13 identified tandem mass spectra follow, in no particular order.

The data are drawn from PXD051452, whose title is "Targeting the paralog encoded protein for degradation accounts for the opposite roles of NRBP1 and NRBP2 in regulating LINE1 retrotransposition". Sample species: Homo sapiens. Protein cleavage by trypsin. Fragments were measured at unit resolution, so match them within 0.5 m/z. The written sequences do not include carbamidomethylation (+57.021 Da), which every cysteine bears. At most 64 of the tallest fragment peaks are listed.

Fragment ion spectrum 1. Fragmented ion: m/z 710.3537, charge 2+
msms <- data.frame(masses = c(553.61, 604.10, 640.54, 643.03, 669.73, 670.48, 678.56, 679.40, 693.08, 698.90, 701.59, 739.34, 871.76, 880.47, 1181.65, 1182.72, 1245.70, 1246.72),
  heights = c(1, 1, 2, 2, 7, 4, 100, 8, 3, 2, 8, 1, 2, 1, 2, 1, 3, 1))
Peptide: RQILETM[+15.9949]QNDR (90%)
Share of listed intensity explained: 9%; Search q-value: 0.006
Identified fragments: precursor-18^2+ 701.59; b(7)-17 871.76; b(5) 640.54

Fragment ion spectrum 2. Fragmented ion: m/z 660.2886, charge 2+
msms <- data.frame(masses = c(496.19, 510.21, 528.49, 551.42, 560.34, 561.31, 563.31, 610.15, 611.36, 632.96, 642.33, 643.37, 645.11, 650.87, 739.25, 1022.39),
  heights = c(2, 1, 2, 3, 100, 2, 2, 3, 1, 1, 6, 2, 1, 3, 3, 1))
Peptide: EAPPWENSSM[+15.9949]R (99%)
Share of listed intensity explained: 83%; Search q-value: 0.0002
Identified fragments: y(9)^2+ 560.34; y(9)-18^2+ 551.42; y(5) 610.15; y(6) 739.25; y(4) 496.19

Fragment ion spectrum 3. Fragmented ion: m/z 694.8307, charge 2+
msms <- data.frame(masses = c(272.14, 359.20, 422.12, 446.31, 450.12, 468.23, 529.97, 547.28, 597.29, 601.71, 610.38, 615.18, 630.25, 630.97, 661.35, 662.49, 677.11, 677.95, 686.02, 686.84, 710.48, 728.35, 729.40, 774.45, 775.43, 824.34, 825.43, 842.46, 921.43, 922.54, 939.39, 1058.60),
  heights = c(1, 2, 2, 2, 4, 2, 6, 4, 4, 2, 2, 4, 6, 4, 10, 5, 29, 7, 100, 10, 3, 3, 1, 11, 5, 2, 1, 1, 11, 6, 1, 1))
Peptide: EGGSHFINTSSPR (99%)
Share of listed intensity explained: 77%; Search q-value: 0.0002
Identified fragments: precursor-18^2+ 686.02; y(8) 921.43; y(7) 774.45; y(6) 661.35; y(9)^2+ 529.97; y(12)^2+ 630.25; y(8) 13C 922.54; y(6) 13C 662.49; y(7) 13C 775.43; b(6) 615.18; b(5)-18 450.12; b(6)-18 597.29; y(5) 547.28; b(7)-18 710.48; b(7) 728.35; b(5) 468.23; y(3) 359.20; y(4) 446.31; b(8)-18 824.34; b(7) 13C 729.40; y(2) 272.14; b(8) 842.46

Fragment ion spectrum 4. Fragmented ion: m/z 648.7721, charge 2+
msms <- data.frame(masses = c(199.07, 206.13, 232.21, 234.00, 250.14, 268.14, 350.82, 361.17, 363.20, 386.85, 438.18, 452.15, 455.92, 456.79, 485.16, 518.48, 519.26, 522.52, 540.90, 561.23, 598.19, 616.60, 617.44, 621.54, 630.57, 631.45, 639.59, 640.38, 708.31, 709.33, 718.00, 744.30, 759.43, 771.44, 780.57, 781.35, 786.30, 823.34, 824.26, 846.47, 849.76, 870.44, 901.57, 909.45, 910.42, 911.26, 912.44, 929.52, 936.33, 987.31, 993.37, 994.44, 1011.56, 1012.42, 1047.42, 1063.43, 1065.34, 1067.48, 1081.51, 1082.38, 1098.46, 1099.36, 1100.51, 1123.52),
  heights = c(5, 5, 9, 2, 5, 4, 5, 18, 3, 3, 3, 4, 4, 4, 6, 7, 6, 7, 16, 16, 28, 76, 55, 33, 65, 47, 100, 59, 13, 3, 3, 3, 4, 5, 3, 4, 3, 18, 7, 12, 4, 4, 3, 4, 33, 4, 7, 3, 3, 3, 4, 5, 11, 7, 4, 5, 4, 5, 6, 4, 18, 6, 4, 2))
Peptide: TPSTSDM[+15.9949]AEEGR (99%)
Share of listed intensity explained: 42%; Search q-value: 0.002
Identified fragments: precursor-18^2+ 639.59; y(8) 910.42; y(11)^2+ 598.19; y(7) 823.34; y(3) 361.17; y(10) 1098.46; y(5) 561.23; y(10)-18^2+ 540.90; y(6) 708.31; y(9) 1011.56; y(2) 232.21; y(7) 13C 824.26; y(9) 13C 1012.42; y(10)-17 1081.51; y(10) 13C 1099.36; b(2) 199.07; y(9)-17 994.44; y(9)-18 993.37; b(10) 1065.34; y(8) 13C 911.26; y(10)-17 13C 1082.38; b(10)-18 1047.42; b(3)-18 268.14; y(6) 13C 709.33; b(9) 936.33

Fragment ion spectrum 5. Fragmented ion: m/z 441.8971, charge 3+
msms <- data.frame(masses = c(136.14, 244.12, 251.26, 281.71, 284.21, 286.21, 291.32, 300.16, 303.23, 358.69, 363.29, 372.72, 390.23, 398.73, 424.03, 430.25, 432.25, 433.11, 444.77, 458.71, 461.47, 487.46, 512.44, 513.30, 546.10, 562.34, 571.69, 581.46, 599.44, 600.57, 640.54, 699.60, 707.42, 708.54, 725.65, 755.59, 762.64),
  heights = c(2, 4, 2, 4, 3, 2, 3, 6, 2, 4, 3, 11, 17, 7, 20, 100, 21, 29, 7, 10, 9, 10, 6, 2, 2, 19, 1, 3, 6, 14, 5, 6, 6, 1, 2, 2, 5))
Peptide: RLQNSYTASQR (99%)
Share of listed intensity explained: 35%; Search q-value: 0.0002
Identified fragments: b(7)^2+ 432.25; y(5) 562.34; y(3) 390.23; b(6)-18^2+ 372.72; b(8)-18^2+ 458.71; y(4) 461.47; b(5) 599.44; b(4) 512.44; b(6) 762.64; y(5)^2+ 281.71; y(6)^2+ 363.29; b(5)-18^2+ 291.32; b(5)-18 581.46; y(2)-17 286.21; Y immonium 136.14; b(4) 13C 513.30

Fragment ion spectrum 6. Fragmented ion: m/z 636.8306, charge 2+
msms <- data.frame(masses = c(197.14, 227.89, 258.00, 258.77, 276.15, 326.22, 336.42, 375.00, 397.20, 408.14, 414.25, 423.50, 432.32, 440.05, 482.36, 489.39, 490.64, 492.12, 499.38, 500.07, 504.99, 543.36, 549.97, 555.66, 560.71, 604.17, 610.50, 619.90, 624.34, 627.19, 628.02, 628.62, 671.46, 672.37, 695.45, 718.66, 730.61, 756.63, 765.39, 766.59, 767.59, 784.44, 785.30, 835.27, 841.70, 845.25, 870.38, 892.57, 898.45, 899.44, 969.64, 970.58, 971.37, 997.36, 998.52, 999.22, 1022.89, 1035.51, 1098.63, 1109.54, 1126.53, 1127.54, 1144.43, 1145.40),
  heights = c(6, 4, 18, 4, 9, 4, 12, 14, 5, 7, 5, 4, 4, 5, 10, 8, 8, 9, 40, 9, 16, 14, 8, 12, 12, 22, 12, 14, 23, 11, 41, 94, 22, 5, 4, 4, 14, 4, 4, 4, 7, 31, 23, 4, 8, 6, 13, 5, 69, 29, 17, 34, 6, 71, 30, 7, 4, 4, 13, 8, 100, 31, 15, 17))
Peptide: REQEQLNVEK (99%)
Share of listed intensity explained: 54%; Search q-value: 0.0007
Identified fragments: b(9) 1126.53; b(8) 997.36; b(7) 898.45; precursor-18^2+ 628.02; b(8)^2+ 499.38; b(9) 13C 1127.54; b(6) 784.44; b(8) 13C 998.52; b(7) 13C 899.44; b(5) 671.46; a(2) or y(2)-18 258.00; b(4) 543.36; y(6) 730.61; y(9)-18 or a(9) 1098.63; b(5)^2+ 336.42; y(2) 276.15; b(9)-17 1109.54; y(4) 489.39; b(6)-17 767.59; b(3)-17 397.20; b(5) 13C 672.37; b(3) 414.25

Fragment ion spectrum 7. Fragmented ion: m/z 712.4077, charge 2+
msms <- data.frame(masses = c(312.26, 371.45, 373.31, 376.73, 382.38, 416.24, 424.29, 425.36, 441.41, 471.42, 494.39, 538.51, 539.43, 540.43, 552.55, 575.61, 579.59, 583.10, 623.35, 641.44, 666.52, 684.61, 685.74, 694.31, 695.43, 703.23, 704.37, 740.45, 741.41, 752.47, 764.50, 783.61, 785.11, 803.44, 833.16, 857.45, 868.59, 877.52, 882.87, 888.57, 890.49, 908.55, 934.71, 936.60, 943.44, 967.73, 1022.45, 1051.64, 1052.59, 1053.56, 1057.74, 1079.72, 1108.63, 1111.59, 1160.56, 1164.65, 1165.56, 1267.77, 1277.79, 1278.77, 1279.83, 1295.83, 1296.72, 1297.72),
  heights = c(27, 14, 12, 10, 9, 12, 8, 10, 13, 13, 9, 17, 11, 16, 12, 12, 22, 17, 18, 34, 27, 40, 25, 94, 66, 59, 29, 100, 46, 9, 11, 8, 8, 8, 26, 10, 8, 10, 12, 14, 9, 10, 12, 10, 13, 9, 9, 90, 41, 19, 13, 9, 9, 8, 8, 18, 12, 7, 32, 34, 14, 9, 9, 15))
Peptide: RCPGAVVPVDLLK (99%)
Share of listed intensity explained: 44%; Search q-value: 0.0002
Identified fragments: b(7) 740.45; b(10) 1051.64; precursor-18^2+ 703.23; b(7) 13C 741.41; b(10) 13C 1052.59; y(6) 684.61; b(6) 641.44; b(12) 1277.79; y(6)-18 666.52; b(6)-18 623.35; b(11) 1164.65; b(4) or y(4)-17 471.42; b(11) 13C 1165.56; y(3) 373.31; a(9) 908.55; b(9) 936.60; y(7) 783.61; y(12) 1267.77

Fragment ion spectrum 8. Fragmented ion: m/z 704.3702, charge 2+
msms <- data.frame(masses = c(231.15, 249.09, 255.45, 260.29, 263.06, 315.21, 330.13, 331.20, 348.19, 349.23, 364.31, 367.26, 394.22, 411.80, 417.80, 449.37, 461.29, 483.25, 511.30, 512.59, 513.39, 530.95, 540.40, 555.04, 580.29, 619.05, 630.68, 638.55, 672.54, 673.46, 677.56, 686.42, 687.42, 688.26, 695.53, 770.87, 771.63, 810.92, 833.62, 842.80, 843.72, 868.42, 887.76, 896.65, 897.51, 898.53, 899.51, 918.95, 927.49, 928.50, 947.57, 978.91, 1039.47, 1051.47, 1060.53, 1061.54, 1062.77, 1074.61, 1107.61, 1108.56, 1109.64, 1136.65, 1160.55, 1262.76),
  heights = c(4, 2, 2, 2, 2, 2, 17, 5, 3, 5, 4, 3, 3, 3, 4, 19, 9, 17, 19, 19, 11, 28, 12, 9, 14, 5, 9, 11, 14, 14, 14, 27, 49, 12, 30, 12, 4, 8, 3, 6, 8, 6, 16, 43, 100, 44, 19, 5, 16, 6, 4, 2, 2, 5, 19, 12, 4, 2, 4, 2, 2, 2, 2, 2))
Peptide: FTVYPIM[+15.9949]PAAGPK (99%)
Share of listed intensity explained: 55%; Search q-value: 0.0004
Identified fragments: y(9) 897.51; y(7) 687.42; y(9) 13C 898.53; precursor-18^2+ 695.53; y(10)^2+ 530.95; y(9)^2+ 449.37; b(4) 511.30; y(10) 1060.53; b(3)-18 330.13; a(4) 483.25; a(5) or y(11)^2+ 580.29; y(7) 13C 688.26; y(6) 540.40; y(10) 13C 1061.54; b(7) 868.42; b(2)-18 231.15; b(10) 1107.61; b(8)-18 947.57; b(3) 348.19; b(10) 13C 1108.56

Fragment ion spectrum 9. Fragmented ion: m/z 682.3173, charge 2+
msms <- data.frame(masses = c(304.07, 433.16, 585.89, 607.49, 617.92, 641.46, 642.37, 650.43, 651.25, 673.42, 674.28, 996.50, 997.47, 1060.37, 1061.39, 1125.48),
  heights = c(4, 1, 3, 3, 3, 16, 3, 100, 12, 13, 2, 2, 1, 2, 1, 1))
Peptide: EM[+15.9949]QLRQEEER (90%)
Share of listed intensity explained: 14%; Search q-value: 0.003
Identified fragments: precursor-18^2+ 673.42; y(2) 304.07; y(9)^2+ 617.92; b(8) 1060.37; y(3) 433.16; b(8) 13C 1061.39

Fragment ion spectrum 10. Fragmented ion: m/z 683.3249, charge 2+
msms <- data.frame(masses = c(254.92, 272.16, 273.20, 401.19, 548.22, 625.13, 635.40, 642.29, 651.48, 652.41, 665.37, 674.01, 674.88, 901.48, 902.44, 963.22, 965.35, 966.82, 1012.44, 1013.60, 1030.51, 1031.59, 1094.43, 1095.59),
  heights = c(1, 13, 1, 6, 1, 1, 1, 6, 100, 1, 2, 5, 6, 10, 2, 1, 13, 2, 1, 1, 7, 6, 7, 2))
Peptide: RM[+15.9949]VSTSATDEPR (90%)
Share of listed intensity explained: 21%; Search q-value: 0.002
Identified fragments: y(2) 272.16; b(9) 965.35; b(10) 1094.43; y(3) 401.19; b(10) 13C 1095.59

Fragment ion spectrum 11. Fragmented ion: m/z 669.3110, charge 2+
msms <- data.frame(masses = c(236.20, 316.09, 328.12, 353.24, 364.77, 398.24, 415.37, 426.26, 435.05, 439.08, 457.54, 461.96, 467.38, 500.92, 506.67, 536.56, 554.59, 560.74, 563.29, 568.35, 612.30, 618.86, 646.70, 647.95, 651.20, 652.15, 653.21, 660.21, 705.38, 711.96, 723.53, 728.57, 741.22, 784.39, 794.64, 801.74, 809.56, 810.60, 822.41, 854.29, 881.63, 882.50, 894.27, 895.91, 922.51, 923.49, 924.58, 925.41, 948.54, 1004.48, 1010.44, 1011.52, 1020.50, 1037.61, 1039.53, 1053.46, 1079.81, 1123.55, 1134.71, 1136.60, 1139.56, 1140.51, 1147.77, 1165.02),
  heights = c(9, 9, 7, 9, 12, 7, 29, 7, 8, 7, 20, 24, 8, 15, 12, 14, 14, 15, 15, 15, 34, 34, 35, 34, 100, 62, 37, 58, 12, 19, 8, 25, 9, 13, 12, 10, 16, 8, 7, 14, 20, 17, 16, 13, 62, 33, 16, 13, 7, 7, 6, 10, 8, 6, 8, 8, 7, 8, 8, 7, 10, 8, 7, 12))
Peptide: TPEESCAQIFR (90%)
Share of listed intensity explained: 17%; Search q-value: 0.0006
Identified fragments: precursor-18^2+ 660.21; y(10)^2+ 618.86; b(4) 457.54; y(7) 881.63; y(4) 563.29; y(6) 794.64; y(9) 1139.56; y(9) 13C 1140.51; b(3) 328.12; y(8) 1010.44

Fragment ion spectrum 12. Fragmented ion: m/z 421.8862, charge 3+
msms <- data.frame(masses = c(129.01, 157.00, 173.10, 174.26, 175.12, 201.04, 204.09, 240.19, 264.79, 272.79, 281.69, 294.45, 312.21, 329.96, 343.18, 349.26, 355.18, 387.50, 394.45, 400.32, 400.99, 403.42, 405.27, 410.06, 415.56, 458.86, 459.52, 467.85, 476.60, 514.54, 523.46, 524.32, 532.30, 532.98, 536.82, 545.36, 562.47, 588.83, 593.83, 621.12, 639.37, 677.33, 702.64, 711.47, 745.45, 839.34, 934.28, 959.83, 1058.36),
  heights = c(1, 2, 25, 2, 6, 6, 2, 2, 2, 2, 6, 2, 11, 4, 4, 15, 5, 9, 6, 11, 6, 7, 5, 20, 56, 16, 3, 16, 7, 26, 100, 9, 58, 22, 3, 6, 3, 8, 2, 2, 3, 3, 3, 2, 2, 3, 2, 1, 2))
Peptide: SLEEKDHIHR (99%)
Share of listed intensity explained: 54%; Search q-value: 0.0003
Identified fragments: y(8)-18^2+ 523.46; y(8)^2+ 532.30; a(2) 173.10; y(7)-18^2+ 458.86; y(7)^2+ or b(8)-18^2+ 467.85; y(8)-18^3+ 349.26; y(9)^2+ 588.83; y(6)^2+ 403.42; b(8)^2+ 476.60; y(1) 175.12; y(4)^2+ 281.69; b(2) 201.04; y(4) 562.47; y(5) 677.33; b(7) 839.34

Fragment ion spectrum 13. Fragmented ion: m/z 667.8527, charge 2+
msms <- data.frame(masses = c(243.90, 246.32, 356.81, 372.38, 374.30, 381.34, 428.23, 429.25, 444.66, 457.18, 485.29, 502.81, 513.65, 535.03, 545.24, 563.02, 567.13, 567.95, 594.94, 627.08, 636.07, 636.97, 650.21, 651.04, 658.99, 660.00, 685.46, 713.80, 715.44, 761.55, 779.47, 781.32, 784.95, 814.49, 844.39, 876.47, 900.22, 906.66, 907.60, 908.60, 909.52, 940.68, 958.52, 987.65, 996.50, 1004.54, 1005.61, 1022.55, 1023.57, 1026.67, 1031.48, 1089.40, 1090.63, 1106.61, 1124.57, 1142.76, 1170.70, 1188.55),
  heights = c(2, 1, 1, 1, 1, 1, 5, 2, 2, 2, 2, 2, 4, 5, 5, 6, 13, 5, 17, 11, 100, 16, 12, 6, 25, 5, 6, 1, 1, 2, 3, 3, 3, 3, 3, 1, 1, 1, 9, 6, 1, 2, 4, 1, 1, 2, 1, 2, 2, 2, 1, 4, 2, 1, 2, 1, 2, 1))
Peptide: LAQDKEEM[+15.9949]KVK (99%)
Share of listed intensity explained: 27%; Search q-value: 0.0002
Identified fragments: precursor-18^2+ 658.99; b(10)^2+ 594.94; y(9)-18^2+ 567.13; y(7) 907.60; b(6) 685.46; y(7) 13C 908.60; b(4) 428.23; b(7) 814.49; y(6) 779.47; y(6)-18 761.55